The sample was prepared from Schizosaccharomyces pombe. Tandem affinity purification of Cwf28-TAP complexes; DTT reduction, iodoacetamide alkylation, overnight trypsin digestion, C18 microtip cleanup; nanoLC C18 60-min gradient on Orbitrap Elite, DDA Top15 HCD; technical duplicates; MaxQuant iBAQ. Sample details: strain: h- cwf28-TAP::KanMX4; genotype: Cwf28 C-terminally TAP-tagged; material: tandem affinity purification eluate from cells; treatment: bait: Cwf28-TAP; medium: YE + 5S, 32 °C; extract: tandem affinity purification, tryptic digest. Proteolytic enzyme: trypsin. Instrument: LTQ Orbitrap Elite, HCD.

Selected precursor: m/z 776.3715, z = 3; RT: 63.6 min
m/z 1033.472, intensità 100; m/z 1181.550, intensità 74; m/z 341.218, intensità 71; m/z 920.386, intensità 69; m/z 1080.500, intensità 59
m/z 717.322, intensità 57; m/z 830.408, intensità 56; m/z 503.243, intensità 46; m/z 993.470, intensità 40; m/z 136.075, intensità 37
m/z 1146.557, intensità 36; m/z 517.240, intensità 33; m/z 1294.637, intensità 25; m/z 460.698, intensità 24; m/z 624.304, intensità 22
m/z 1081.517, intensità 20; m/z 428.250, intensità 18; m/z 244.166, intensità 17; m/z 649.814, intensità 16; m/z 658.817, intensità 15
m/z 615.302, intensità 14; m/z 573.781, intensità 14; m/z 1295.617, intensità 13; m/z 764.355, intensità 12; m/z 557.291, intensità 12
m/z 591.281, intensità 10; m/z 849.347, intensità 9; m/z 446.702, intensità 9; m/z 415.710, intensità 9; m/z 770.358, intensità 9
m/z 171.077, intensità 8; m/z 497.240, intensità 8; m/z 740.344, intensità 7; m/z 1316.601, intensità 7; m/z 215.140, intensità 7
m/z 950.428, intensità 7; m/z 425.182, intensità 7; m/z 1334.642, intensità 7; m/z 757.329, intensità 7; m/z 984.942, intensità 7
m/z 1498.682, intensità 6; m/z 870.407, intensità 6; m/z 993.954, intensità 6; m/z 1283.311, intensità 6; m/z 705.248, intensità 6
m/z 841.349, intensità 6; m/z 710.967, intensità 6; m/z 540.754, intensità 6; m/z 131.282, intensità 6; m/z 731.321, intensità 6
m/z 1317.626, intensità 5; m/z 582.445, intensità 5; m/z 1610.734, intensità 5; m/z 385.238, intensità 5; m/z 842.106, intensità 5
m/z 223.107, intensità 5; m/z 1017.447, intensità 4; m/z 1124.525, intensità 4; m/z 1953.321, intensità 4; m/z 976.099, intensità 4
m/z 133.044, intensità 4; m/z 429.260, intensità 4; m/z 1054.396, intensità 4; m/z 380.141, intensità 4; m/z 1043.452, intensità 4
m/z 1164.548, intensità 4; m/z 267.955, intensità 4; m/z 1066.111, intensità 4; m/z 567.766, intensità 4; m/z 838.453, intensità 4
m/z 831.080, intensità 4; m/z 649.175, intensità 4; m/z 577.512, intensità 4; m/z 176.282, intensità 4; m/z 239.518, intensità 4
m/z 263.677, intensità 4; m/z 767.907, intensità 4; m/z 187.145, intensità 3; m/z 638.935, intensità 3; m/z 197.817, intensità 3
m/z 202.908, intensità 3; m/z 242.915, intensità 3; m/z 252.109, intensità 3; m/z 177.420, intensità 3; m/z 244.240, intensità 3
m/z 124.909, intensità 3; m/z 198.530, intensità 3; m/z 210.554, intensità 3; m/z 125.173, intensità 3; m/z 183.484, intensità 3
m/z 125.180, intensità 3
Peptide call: YGDTHFQAIITSYLC(cam)ESPPK (very strong)
Formula: C105H155N25O33S
Matched intensity: 72%
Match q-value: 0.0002
Source protein: Elongator complex protein 1 (elp1, O59704)
Protein positions: 781-800
Measured neutral mass: 2326.093 Da
Order not fixed by the main ion series: Y1-Q7, P19-K20
Explained peaks: 133.044 Imm-C(cam), 136.075 Imm-Y, 187.145 internal-IT-CO, 215.140 internal-IT, 244.166 y2, 341.218 y3, 415.710 y7^2+, 425.182 b7^2+, 428.250 y4, 460.698 b8^2+, 497.240 y8^2+, 517.240 b9^2+, 540.754 y9^2+, 557.291 y5, 573.781 b10^2+, 591.281 y10^2+, 615.302 b11-H2O^2+, 624.304 b11^2+, 658.817 b12-H2O^2+, 717.322 y6, 740.344 b13-H2O^2+, 830.408 y7, 849.347 b7, 920.386 b8, 950.428 b16^2+, 984.942 b17-H2O^2+, 993.470 y8, 993.954 b17^2+, 1033.472 b9, 1080.500 y9, 1146.557 b10, 1181.550 y10, 1294.637 y11, 1334.642 b12